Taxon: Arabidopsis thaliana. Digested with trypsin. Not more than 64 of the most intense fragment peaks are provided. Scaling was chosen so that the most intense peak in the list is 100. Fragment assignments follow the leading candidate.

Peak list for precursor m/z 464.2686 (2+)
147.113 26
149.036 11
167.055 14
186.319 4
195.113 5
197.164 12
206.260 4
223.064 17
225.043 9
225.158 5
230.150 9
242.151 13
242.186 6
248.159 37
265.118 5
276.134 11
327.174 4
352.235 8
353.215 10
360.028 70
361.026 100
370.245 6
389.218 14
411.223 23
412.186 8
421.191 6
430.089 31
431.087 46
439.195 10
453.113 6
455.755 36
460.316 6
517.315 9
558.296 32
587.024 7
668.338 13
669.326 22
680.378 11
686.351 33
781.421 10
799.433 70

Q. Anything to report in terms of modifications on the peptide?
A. Negative.

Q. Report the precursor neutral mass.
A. It comes to 926.523 Da, via (m/z − 1.00728) × 2.

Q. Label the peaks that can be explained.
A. 147.113 y1 | 225.158 b2-17 | 230.150 y2-18 | 242.151 internal-LQ | 242.186 b2 | 248.159 y2 | 265.118 internal-YT | 276.134 internal-QF | 352.235 b3-18 | 353.215 b3-17 | 370.245 b3 | 389.218 internal-LQF | 411.223 y3 | 412.186 internal-FYT | 439.195 internal-QFY | 455.755 precursor-17^2 | 517.315 b4 | 558.296 y4 | 668.338 y5-18 | 669.326 y5-17 | 680.378 b5 | 686.351 y5 | 781.421 b6 | 799.433 y6

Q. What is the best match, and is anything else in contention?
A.
1. KLQFYTK (confidence 99%)

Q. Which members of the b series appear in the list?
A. b2, b3, b4, b5 and b6.

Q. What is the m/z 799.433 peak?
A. Ion: y6. m/z: 799.433. Corresponds to the last 6 residues (LQFYTK), charge 1+.